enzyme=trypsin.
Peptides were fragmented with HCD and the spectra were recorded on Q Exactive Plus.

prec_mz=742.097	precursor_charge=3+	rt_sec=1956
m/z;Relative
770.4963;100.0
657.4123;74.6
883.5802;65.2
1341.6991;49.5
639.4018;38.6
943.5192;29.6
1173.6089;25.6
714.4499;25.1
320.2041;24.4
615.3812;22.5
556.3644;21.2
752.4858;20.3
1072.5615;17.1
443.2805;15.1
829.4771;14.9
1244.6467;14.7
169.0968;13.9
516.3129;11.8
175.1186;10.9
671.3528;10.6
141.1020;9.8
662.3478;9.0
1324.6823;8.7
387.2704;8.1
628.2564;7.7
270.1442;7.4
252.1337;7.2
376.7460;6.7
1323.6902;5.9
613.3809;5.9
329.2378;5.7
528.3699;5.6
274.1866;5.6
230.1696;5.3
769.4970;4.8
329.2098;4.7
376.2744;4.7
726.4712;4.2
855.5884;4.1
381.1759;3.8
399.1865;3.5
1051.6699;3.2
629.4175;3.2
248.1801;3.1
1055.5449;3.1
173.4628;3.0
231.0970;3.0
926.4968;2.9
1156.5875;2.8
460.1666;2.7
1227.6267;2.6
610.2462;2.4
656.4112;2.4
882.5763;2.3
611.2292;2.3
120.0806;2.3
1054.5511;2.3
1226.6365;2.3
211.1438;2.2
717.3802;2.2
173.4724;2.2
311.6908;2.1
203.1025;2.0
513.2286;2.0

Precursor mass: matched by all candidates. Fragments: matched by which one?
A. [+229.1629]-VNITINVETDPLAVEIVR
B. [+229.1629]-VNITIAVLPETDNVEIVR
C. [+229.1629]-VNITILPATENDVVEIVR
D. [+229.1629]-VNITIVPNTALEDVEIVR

The answer is C.

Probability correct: 99%
Peak identities:
* 141.1020 = internal PA-CO
* 169.0968 = internal PA
* 175.1186 = y1
* 203.1025 = internal TE-CO
* 211.1438 = internal LP
* 230.1696 = whole tag
* 231.0970 = internal TE
* 252.1337 = internal PAT-H2O
* 270.1442 = internal PAT
* 274.1866 = y2
* 329.2378 = b1
* 387.2704 = y3
* 399.1865 = internal PATE
* 443.2805 = b2
* 460.1666 = internal TEND
* 513.2286 = internal PATEN
* 516.3129 = y4
* 528.3699 = a3
* 556.3644 = b3
* 615.3812 = y5
* 628.2564 = internal PATEND
* 629.4175 = a4
* 639.4018 = b4-H2O
* 657.4123 = b4
* 662.3478 = y12-H2O^2
* 671.3528 = y12^2
* 714.4499 = y6
* 752.4858 = b5-H2O
* 770.4963 = b5
* 829.4771 = y7
* 855.5884 = a6
* 883.5802 = b6
* 926.4968 = y8-NH3
* 943.5192 = y8
* 1051.6699 = b8
* 1054.5511 = y9-H2O
* 1072.5615 = y9
* 1156.5875 = y10-NH3
* 1173.6089 = y10
* 1226.6365 = y11-H2O
* 1227.6267 = y11-NH3
* 1244.6467 = y11
* 1323.6902 = y12-H2O
* 1324.6823 = y12-NH3
* 1341.6991 = y12